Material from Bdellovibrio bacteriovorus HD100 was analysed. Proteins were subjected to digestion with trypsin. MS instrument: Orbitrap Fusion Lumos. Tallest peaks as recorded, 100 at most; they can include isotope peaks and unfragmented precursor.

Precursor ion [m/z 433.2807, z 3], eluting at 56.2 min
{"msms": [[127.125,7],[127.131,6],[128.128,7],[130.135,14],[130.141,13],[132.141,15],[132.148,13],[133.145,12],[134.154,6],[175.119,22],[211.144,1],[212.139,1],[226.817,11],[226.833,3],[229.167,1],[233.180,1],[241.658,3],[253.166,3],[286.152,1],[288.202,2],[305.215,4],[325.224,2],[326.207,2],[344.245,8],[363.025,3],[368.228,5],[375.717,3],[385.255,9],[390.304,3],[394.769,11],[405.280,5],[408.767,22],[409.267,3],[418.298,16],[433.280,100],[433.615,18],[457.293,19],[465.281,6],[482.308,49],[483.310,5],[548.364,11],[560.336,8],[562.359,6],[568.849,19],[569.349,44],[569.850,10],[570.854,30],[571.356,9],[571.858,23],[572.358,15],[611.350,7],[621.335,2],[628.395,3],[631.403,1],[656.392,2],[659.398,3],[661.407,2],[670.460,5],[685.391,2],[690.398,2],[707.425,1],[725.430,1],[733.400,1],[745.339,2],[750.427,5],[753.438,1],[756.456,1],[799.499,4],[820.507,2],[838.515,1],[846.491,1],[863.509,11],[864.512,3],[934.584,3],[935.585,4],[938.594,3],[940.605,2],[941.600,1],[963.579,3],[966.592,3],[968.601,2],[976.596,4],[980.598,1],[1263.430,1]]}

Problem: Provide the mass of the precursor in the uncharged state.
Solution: Mass (neutral) 1296.820 Da, computed as (m/z − 1.00728) × 3.

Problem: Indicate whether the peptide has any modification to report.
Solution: Yes. Mods: a TMTpro tag on the N-terminus.

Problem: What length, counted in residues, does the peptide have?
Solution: Its length is 8 residues.

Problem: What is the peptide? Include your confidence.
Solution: (+304.21)-LLREPPLR
Certainty: almost certain

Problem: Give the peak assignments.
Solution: reporter ion (127.125) | reporter ion (127.131) | reporter ion (128.128) | reporter ion (130.135) | reporter ion (130.141) | reporter ion (132.141) | reporter ion (132.148) | reporter ion (133.145) | reporter ion (134.154) | y1 (175.119) | internal PL (211.144) | y4++ (241.658) | internal RE (286.152) | y2 (288.202) | cleaved tag (305.215) | b3++ (344.245) | y3-NH3 (368.228) | y6-NH3++ (375.717) | y3 (385.255) | a1 (390.304) | b4++ (408.767) | b4++ isotope (409.267) | b1 (418.298) | precursor+++ (433.280) | precursor+++ isotope (433.615) | b5++ (457.293) | y4-NH3 (465.281) | y4 (482.308) | y4 isotope (483.310) | b7++ (562.359) | y5 (611.350) | b3-NH3 (670.460) | y6-NH3 (750.427) | b4-NH3 (799.499) | y7-NH3 (863.509) | y7-NH3 isotope (864.512)

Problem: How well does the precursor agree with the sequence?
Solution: 0.0 ppm, based on a calculated m/z of 433.2807.

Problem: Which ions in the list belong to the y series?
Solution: y1, y2, y3, y4 and y5.

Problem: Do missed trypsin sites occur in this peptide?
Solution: 1 in total, after R3.